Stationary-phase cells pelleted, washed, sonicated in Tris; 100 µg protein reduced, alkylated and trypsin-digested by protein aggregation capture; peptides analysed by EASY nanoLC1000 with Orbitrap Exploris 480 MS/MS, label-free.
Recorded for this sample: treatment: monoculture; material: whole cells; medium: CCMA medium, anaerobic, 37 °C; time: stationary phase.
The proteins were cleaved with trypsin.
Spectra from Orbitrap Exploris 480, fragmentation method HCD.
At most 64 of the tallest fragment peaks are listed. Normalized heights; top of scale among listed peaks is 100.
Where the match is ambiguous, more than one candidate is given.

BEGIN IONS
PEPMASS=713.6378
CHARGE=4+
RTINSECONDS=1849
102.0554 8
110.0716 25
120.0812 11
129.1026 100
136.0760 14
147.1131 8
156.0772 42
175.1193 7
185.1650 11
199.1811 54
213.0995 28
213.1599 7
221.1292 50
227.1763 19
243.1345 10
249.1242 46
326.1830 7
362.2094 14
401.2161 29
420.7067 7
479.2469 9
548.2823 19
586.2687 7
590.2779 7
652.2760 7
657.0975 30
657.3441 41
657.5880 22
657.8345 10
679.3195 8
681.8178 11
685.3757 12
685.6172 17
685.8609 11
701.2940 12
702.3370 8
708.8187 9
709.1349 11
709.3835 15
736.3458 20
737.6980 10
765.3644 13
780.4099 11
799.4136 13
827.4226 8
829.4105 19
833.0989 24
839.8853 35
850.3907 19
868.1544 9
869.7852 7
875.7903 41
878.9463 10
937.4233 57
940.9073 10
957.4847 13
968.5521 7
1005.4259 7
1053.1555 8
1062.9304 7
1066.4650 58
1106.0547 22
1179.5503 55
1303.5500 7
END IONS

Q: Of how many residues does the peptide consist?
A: 25 residues long.

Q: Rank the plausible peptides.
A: IIKTGKPDEIVKILSEEEKDEMIGH - secure

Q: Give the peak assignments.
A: 199.18 -> a2, 156.08 -> y1, 657.34 -> y23(4+)+i, 875.79 -> y23(3+), 657.10 -> y23(4+), 213.10 -> y2, 110.07 -> imm H, 833.10 -> y22(3+), 1106.05 -> y19(2+), 227.18 -> b2, 829.41 -> y14(2+), 709.38 -> precursor-17(4+), 799.41 -> y21(3+), 765.36 -> y13(2+), 701.29 -> y6, 709.13 -> precursor-18(4+), 780.41 -> y20(3+), 737.70 -> y19(3+), 878.95 -> y15(2+), 708.82 -> y12(2+), 102.06 -> imm E, 586.27 -> y5, 652.28 -> y11(2+), 1303.55 -> y11, 326.18 -> y3
Another precursor seems to contribute: TFLESNGMFPER (2+), giving 175.12 -> y1, 249.12 -> b2, 362.21 -> b3, 401.22 -> y3, 548.28 -> y4, 736.35 -> y6, 850.39 -> y7, 937.42 -> y8, 1066.47 -> y9, 1179.55 -> y10